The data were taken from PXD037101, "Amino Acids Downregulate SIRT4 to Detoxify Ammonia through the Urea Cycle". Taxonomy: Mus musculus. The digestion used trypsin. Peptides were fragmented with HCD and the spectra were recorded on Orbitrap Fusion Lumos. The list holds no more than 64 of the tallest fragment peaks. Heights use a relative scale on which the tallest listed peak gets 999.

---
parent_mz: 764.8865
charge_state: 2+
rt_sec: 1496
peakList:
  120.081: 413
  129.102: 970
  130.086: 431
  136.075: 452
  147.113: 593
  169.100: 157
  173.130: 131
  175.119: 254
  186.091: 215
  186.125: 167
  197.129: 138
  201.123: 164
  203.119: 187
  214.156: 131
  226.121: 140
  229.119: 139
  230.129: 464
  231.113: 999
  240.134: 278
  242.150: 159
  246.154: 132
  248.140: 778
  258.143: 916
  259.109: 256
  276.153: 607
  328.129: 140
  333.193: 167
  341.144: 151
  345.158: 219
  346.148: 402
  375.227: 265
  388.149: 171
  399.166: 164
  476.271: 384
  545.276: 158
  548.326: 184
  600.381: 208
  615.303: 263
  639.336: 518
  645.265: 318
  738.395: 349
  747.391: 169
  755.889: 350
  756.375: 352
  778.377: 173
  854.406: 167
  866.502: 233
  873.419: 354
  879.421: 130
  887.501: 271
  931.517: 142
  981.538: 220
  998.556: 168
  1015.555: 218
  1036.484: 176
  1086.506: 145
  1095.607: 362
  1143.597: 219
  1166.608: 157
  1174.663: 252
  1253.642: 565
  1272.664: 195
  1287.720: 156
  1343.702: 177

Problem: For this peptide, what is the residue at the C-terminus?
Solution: K, that is, lysine.

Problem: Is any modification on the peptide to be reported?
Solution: No modifications to list.

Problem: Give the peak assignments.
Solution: y1 +K = 147.113; y2 +E = 276.153; y3 +V = 375.227; y4 +T = 476.271; y5 +Y = 639.336; y6 +V = 738.395; y7 +K = 866.502; y8 +D = 981.538; y10 +AN = 1166.608; y11 +S = 1253.642; y1-18 = 129.102; y1-17 = 130.086; y2-18 = 258.143; b2-17 = 259.109; b3-18 = 345.158; b6-18 = 645.265; b8-17 = 873.419; b9-17 = 1036.484; a2 = 248.140; precursor-18(2+) = 755.889; precursor-17(2+) = 756.375; TV-28 internal = 173.130; TV internal = 201.123; VE internal = 229.119; SAND internal = 388.149; immonium F = 120.081; immonium Y = 136.075

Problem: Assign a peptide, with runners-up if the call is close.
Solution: QFSANDKVYTVEK
Est. probability: 99%
Other contenders: none found

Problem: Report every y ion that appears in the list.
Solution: y1, y2, y3, y4, y5, y6, y7, y8, y10 and y11.

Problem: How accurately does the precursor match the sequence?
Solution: The calculated value is m/z 764.8857, and the resulting error is +1.0 ppm.

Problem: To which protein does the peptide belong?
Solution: Phosphoglucomutase-1 (Pgm1, Q9D0F9), residues 458 to 470.